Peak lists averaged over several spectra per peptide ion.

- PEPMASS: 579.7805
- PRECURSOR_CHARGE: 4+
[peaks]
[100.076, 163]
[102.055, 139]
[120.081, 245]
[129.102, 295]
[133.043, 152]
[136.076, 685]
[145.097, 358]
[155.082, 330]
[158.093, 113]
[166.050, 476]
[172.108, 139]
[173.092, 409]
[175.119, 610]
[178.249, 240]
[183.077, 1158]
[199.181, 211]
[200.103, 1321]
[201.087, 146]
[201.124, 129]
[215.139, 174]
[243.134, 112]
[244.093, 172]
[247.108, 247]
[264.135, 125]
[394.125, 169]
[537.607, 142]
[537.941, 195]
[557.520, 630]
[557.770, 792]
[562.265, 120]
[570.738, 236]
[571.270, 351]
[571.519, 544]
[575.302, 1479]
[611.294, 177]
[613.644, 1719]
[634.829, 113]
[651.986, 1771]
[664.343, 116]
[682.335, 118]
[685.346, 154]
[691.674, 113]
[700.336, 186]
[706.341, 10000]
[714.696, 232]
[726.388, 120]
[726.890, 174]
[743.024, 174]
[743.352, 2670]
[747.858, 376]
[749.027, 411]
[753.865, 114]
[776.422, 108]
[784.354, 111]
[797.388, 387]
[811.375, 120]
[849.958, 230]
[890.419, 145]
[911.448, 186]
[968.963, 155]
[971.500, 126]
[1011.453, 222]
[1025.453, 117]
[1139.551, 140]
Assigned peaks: 102.055 E immonium | 136.076 Y immonium | 158.093 y_1-NH3 | 172.108 a_2 | 173.092 AE-CO internal | 175.119 y_1 | 183.077 b_2-NH3 | 200.103 b_2 | 201.087 AE internal | 201.124 VT internal | 394.125 YDD internal | 537.607 y_13(3+) | 537.941 y_13(3+) M+1 | 611.294 y_4 | 613.644 y_15(3+) | 651.986 y_16(3+) | 706.341 y_17(3+) | 747.858 y_12-NH3(2+) | 749.027 y_18(3+) | 797.388 y_13-NH3(2+) | 811.375 y_6 | 911.448 y_15-NH3(2+) | 968.963 y_16-NH3(2+) | 1011.453 y_8
Peptide call: AQYDDIVTRSRAEAESWYR
Match probability: 0.99
Lower-ranked matches: none close
Modifications: none | Molecular formula: C100H150N30O34 | Calculated monoisotopic mass: 2315.0931 Da | Matched intensity: 62% | Bonds covered: 9 of 18

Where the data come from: Sampled organism(s): Homo sapiens. Fragmentation technique: HCD.